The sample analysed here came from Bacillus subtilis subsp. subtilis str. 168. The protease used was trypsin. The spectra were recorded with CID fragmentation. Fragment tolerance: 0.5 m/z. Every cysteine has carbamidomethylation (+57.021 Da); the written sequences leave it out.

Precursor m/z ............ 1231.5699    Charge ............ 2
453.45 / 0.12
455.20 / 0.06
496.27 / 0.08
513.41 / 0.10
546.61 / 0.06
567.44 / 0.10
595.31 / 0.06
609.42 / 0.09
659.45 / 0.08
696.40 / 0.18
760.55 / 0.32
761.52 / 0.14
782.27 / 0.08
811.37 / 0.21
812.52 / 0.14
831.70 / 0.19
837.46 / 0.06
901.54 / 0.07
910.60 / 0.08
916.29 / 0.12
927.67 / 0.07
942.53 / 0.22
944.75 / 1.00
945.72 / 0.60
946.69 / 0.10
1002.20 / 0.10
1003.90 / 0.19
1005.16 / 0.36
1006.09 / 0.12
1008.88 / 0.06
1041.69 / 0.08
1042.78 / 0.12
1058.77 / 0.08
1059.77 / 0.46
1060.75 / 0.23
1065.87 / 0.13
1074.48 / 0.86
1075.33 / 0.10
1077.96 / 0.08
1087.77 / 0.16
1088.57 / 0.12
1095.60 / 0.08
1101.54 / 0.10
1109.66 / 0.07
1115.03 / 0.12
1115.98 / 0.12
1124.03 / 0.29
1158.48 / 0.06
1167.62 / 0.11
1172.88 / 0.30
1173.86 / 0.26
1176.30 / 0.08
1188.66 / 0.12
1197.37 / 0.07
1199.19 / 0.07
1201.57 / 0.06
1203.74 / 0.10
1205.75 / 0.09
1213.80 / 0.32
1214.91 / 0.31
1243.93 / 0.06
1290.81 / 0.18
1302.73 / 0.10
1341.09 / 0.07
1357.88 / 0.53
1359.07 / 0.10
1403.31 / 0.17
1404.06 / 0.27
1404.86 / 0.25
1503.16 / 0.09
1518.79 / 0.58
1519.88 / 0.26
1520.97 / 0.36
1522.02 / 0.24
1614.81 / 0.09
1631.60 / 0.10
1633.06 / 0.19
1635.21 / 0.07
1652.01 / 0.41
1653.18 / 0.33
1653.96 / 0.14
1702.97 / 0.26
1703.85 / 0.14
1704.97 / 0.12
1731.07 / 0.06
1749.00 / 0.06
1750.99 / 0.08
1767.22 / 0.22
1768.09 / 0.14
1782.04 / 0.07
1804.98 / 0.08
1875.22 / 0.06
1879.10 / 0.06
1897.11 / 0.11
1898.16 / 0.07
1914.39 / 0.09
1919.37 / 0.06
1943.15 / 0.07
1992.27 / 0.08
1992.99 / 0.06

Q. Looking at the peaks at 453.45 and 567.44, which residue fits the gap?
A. The spacing comes out at 113.99. That corresponds to asparagine (N), residue mass 114.04.

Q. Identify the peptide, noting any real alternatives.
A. SEVHNEDMYNAIDLATNKLER (confidence 90%)

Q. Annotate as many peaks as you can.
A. 659.45 (y5), 760.55 (y6), 831.70 (y7), 944.75 (y8), 1059.77 (y9), 1172.88 (y10), 1243.93 (y11), 1357.88 (y12), 1520.97 (y13), 1652.01 (y14), 1074.48 (y18^2), 453.45 (b4), 567.44 (b5), 696.40 (b6), 811.37 (b7), 942.53 (b8), 1290.81 (b11), 1518.79 (b13), 1702.97 (b15), 927.67 (y8-17), 1041.69 (y9-18), 1042.78 (y9-17), 1749.00 (y15-18), 1879.10 (y16-17), 1201.57 (b10-18), 1614.81 (b14-17), 761.52 (y6 isotope), 945.72 (y8 isotope), 1060.75 (y9 isotope), 1173.86 (y10 isotope), 1359.07 (y12 isotope), 1519.88 (b13 isotope), 1522.02 (y13 isotope), 1653.18 (y14 isotope), 1703.85 (b15 isotope)

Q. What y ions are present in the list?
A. y5, y6, y7, y8, y9, y10, y11, y12, y13, y14 and y18.

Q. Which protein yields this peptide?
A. Ribosome hibernation promotion factor (yvyD, P28368), residues 66 to 86.

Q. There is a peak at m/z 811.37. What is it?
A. For m/z 811.37, the assignment is b7: the first 7 residues (SEVHNED), charge 1+.

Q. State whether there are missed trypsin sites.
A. Yes; the enzyme missed 1, after K18.